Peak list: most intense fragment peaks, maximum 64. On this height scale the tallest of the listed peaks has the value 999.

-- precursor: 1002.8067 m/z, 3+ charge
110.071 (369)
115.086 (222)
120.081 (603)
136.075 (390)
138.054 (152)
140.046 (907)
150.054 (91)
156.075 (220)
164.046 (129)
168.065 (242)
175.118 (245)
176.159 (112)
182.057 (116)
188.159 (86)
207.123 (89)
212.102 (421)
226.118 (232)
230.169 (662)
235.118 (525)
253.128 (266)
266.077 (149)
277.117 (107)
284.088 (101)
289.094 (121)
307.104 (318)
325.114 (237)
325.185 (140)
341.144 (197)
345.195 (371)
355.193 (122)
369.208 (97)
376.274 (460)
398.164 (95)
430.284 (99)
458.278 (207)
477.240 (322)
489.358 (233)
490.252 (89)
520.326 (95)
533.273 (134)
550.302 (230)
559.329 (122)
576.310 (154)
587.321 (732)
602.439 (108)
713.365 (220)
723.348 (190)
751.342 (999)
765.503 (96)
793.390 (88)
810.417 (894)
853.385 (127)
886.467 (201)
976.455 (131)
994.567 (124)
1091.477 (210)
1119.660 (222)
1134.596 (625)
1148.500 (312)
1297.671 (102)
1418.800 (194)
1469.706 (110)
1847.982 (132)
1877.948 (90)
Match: (tmt)-DTSW(diox)PQDGFELGDYPNLPHVSSQR
Assignment confidence: fairly confident, 90%
Other candidates: none close
Elemental formula: C129[13C]4H193N34[15N]O45
Error: -0.4 ppm
Intensity explained: 46%
Source protein: NADH dehydrogenase [ubiquinone] 1 beta subcomplex subunit 8, mitochondrial (NEMVEDRAFT_v1g244411, A7SD20)
Position in protein: 55-78
Taxon: Nematostella vectensis
What each peak is:
175.118  y1
477.240  y4
576.310  y5
713.365  y6
810.417  y7
1134.596  y10
1469.706  y13
345.195  b1
533.273  b3
751.342  b4
976.455  b6
1091.477  b7
1148.500  b8
793.390  y7-NH3
723.348  a4
325.185  internal PNL
341.144  internal PQD
398.164  internal PQDG
110.071  H immonium
120.081  F immonium
136.075  Y immonium
230.169  whole tag

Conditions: The sample is from Nematostella vectensis. Sample details: material: decellularized mesoglea (extracellular matrix). Enzymatic digestion was performed using trypsin. Acquired on Q Exactive.